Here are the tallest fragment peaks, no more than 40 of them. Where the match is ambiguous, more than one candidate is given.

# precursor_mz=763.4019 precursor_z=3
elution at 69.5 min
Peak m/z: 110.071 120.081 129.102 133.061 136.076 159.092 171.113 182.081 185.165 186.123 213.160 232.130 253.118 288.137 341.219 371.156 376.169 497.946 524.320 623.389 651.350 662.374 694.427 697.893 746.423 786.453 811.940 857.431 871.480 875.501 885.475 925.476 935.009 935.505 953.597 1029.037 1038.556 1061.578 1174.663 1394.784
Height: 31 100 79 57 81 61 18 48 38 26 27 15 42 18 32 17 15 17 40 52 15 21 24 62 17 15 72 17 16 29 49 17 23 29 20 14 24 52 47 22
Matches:
1) GGAKRVIISAPSADAPMFVMGVN 0.90
Modifications: none
Formula: C100H166N28O29S2
Theoretical neutral mass: 2287.1817 Da
Precursor mass error: +1.0 ppm
Matched intensity: 39%
Bond coverage: 9 of 22
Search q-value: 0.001
From protein: Glyceraldehyde-3-phosphate dehydrogenase (GAPDH, P04406)
Protein positions: 114-136
Precursor neutral mass: 2287.184 Da
Order taken from the database: G1-A10, P11-D14, M20-G21
What each peak is: 120.081 imm(F) | 811.940 b17^2 | 697.893 b15^2 | 133.061 y1 | 885.475 b18^2 | 935.505 b19^2 iso1 | 935.009 b19^2 | 1394.784 b15 | 662.374 b14^2 | 953.597 b10 | 288.137 internal VMG | 746.423 b16^2 | 371.156 internal PSAD | 376.169 internal PMF | 232.130 y2 | 1029.037 b21^2
Probable co-eluting peptide: VLQFYPKANIVAY (2+), giving 182.081 y1 | 213.160 b2 | 253.118 y2 | 341.219 b3 | 651.350 b5 | 875.501 y8 | 1061.578 b9 | 1174.663 b10

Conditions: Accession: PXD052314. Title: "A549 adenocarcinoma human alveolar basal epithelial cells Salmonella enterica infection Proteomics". The study covers Escherichia coli and Homo sapiens. Recorded for this sample: strain: A549; material: cells. Data were acquired on peptides that had not been treated with a protease. Which instrument and fragmentation? Orbitrap Exploris 480 and HCD.